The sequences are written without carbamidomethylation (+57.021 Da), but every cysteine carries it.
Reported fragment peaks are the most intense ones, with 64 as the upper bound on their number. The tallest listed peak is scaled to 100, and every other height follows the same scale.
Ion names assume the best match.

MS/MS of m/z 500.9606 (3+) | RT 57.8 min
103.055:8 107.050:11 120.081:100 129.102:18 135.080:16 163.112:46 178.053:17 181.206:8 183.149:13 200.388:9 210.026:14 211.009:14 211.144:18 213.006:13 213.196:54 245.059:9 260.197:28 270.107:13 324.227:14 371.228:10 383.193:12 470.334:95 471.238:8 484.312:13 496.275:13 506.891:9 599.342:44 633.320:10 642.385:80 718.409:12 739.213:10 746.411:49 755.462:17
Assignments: y2 at 260.197, y4 at 470.334, y6 at 642.385, y7 at 755.462, b3 at 371.228, b4 at 484.312, b5 at 599.342, b6 at 746.411, y1-H2O at 129.102, int. PL-CO at 183.149, int. PL at 211.144, int. GDP at 270.107, int. PLL at 324.227, int. LGDP at 383.193, imm F at 120.081
Leading candidate: KLELDFLGDPLLK - 0.99
Molecular formula: C71H117N15O20
Calculated monoisotopic mass: 1499.8599 Da
Precursor error: +0.0 ppm
Backbone bonds with an ion: 7 of 12
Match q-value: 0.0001

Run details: Peptides were generated by digestion with trypsin. MS/MS on Q Exactive, fragmentation by HCD.